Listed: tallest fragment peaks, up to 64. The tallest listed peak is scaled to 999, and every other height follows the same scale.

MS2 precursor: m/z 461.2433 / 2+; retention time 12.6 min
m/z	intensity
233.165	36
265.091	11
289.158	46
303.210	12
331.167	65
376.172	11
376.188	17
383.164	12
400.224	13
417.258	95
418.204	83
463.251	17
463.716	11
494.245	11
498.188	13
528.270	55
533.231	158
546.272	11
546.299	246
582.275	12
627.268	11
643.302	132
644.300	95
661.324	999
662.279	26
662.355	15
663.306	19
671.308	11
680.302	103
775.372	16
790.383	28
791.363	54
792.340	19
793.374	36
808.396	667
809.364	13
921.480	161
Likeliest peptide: LFDENRK - 0.99
Modifications: none | Calculated monoisotopic mass: 920.4716 Da | Share of listed intensity explained: 75% | Cleavages seen: 6 of 6 | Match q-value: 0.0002 | Observed mass: 920.472 Da
Fragment ions: y5 661.324, y6 808.396, y4 546.299, precursor 921.480, y3 417.258, y5-NH3 644.300, y5++ 331.167, y6-NH3 791.363, a2 233.165, y6-H2O 790.383, b3 376.188, b6 775.372, y3-NH3 400.224, y2 303.210

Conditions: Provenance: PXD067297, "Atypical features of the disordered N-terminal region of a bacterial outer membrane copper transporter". The sample comes from Caulobacter vibrioides NA1000. Sample conditions: strain: NA1000; medium: PYE. Enzyme used for proteolysis: trypsin. Mass spectrometer used: timsTOF Pro.